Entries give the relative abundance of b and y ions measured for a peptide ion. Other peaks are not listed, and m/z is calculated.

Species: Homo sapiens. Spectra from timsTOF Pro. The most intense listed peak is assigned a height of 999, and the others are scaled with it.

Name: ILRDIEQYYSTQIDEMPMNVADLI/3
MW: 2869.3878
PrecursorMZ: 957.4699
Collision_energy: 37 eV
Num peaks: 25
227.175 451 b2
516.280 520 b8++
597.811 687 b9++
611.388 548 b5
641.327 715 b10++
691.851 458 b11++
740.430 618 b6
755.880 534 b12++
812.422 999 b13++
868.489 451 b7
869.936 472 b14++
872.455 569 y8
934.457 326 b15++
999.977 853 b16++
1003.495 381 y9
1031.552 500 b8
1048.504 603 b17++
1114.024 180 b18++
1194.615 381 b9
1220.580 236 b20++
1247.565 562 y11
1256.098 451 b21++
1281.647 361 b10
1313.612 895 b22++
1382.695 645 b11

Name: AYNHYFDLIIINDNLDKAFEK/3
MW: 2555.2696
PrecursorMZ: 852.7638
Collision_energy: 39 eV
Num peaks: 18
276.155 800 y2
423.224 602 y3
486.210 520 b4
512.730 999 b8++
625.814 698 b10++
653.836 493 y11++
682.356 602 b11++
796.341 240 b6
853.912 671 b14++
911.368 445 b7
954.509 780 y16++
964.510 68 y8
1024.452 719 b8
1067.534 691 b18++
1079.537 130 y9
1137.536 192 b9
1193.580 637 y10
1205.589 903 b20++

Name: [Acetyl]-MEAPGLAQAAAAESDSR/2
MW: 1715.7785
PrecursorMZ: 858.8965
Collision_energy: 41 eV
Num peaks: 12
262.151 999 y2
303.101 657 b2
464.210 377 y4
528.212 342 b5
593.253 666 y5
641.296 666 b6
664.290 561 y6
735.327 675 y7
877.401 324 y9
1005.460 614 y10
1076.497 622 y11
1343.655 526 y14